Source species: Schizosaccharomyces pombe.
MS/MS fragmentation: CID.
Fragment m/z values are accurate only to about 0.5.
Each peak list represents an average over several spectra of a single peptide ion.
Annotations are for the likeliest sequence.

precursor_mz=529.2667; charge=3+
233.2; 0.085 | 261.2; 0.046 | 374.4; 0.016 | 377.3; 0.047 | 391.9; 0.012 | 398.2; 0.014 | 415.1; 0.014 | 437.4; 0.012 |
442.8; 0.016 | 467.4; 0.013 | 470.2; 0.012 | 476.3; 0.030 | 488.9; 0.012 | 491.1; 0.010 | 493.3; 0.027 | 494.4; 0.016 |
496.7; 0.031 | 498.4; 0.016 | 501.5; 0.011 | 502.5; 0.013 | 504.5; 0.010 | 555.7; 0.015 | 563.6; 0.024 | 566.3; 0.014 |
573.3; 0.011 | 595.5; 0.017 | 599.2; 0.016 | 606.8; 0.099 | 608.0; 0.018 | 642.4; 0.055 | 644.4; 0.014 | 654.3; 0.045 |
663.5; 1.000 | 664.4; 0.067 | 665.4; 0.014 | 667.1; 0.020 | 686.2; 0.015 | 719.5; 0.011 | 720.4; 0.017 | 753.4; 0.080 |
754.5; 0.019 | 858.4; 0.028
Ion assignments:
- y7+, 753.4
- y7++, 377.3
- y11++, 563.6
- y12++, 606.8
- y13++, 663.5
- b2+, 261.2
- y10-H2O++, 496.7
- y13-H2O++, 654.3
- a2+, 233.2
- y7+ iso1, 754.5
Assignment: FILSDASVPGEGEHK, 0.99
PTMs: none | Chemical formula: C70H108N18O24 | Monoisotopic mass: 1584.7784 Da | Explained intensity: 71% | Source protein: 5'-3' exoribonuclease 2 (dhp1, P40848) | Species: Schizosaccharomyces pombe | Residues the ladder does not order: F1-I2, D5-V8, P9-K15